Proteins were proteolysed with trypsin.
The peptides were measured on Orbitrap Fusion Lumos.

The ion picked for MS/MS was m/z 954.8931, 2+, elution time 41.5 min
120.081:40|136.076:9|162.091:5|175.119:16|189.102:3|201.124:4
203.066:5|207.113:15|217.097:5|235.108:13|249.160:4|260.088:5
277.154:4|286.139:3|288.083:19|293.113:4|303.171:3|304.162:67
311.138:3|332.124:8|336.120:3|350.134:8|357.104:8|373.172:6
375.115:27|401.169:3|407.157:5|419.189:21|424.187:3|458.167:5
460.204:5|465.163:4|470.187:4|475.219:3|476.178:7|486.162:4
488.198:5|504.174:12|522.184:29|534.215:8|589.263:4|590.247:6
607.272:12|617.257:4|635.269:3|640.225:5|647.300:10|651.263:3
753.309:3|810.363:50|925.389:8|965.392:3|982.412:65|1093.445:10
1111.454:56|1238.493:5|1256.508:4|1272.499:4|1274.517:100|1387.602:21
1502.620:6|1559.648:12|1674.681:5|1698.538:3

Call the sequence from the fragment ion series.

Given a precursor m/z of 954.8931 and a charge of 2+, the neutral mass equals 1907.772 Da.

y-ion ladder, read starting at the C-terminus, from H2O plus a proton (19.018):
y1 175.119: +156.101 = R
y2 304.162: +129.043 = E
y3 419.189: +115.027 = D
y4 534.215: +115.026 = D
y5 647.300: +113.085 = L/I
y6 810.363: +163.063 = Y
y7 925.389: +115.026 = D
y8 982.412: +57.023 = G
y9 1111.454: +129.042 = E
y10 1274.517: +163.063 = Y
y11 1387.602: +113.085 = L/I
y12 1502.620: +115.018 = D
y13 1559.648: +57.028 = G
y14 1674.681: +115.033 = perhaps D
From the end of the y ladder to the whole peptide (MH+): 234.10 = a gap (could be A + Y, or F + S, or H + P, in either order)

With a proton (1.007) as the starting point, the b ladder from the N-terminus reads:
b2 235.108: +234.101 = a gap (could be A + Y, or F + S, or H + P, in either order)
b3 350.134: +115.026 = perhaps D
b4 407.157: +57.023 = G
b5 522.184: +115.027 = D
b6 635.269: +113.085 = L/I

Partial sequence: [234.101][115.026]GDLYEGDYLDDER. Leu and Ile weigh the same, so both are written L.

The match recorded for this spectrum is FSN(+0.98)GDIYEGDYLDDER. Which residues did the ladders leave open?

The gap of 234.101 is FS, calculated 234.100.
The gap of 115.026 is N(+0.98), calculated 115.027.
Total: 1907.770 Da calculated, 1907.772 Da from the precursor.

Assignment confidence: 99%
Peak annotations:
imm F: 120.081
imm Y: 136.076
y1: 175.119
int SN(+0.98): 203.066
a2: 207.113
b2-H2O: 217.097
b2: 235.108
int IY-CO: 249.160
int SN(+0.98)G: 260.088
int IY: 277.154
int GDI: 286.139
int N(+0.98)GD: 288.083
int YE: 293.113
y2: 304.162
b3-H2O: 332.124
int GDY: 336.120
b3: 350.134
int SN(+0.98)GD: 375.115
int N(+0.98)GDI: 401.169
b4: 407.157
y3: 419.189
int YEGD: 465.163
b5-H2O: 504.174
b5: 522.184
y4: 534.215
a6: 607.272
b6-H2O: 617.257
b6: 635.269
y5: 647.300
y6: 810.363
y7: 925.389
y8-NH3: 965.392
y8: 982.412
y9-H2O: 1093.445
y9: 1111.454
y10-H2O: 1256.508
y10: 1274.517
y11: 1387.602
y12: 1502.620
y13: 1559.648
y14: 1674.681